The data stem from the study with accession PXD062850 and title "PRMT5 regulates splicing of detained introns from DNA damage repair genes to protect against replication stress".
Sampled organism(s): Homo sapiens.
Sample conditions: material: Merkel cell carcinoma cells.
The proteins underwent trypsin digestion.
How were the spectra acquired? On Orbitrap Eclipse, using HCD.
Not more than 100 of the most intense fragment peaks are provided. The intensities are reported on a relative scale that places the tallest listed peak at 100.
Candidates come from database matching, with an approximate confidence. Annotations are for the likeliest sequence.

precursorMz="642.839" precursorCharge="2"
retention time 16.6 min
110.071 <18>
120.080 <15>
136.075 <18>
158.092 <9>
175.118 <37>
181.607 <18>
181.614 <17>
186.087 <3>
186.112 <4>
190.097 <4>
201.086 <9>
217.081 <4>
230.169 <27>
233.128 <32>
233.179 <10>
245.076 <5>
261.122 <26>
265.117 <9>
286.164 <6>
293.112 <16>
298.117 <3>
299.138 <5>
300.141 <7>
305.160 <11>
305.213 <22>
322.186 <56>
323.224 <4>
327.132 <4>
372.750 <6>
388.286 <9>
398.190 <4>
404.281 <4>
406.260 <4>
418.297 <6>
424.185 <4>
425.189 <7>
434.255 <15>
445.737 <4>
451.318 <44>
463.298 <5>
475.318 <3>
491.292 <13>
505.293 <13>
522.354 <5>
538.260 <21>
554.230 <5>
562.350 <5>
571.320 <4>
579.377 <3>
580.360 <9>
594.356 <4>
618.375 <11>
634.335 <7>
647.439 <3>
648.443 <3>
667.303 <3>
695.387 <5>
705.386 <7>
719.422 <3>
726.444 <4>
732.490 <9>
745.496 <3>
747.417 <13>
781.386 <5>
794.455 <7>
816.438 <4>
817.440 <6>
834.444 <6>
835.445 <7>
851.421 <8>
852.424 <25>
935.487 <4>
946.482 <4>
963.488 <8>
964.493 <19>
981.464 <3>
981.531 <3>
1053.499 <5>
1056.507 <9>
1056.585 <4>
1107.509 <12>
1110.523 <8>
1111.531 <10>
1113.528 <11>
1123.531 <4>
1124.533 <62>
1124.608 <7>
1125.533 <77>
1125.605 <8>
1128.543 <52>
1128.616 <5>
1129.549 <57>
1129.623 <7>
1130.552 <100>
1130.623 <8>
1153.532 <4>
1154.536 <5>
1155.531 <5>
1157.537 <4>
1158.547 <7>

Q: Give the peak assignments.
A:
m/z 120.080: imm(F)
m/z 158.092: y(1)-NH3
m/z 175.118: y(1)
m/z 261.122: y(4)-NH3²⁺
m/z 305.160: y(2)-NH3
m/z 305.213: cleaved tag
m/z 322.186: y(2)
m/z 406.260: a(1)
m/z 434.255: b(1)
m/z 505.293: b(2)
m/z 538.260: y(4)
m/z 618.375: b(3)
m/z 667.303: y(5)
m/z 719.422: a(4)
m/z 747.417: b(4)
m/z 816.438: b(5)-H2O
m/z 834.444: b(5)
m/z 851.421: y(7)
m/z 963.488: b(6)

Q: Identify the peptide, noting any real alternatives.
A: (+304.21)-EALESEFR
Probability correct: 99%
Next best: none in contention

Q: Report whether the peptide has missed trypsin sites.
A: None present.

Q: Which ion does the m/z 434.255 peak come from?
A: The peak at m/z 434.255 comes from b(1), that is, the first residue (E), charge 1+.

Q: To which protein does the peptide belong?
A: Exocyst complex component 7 (EXOC7, Q9UPT5), residues 148 to 155.

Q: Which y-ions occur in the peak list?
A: y1, y2, y4, y5 and y7.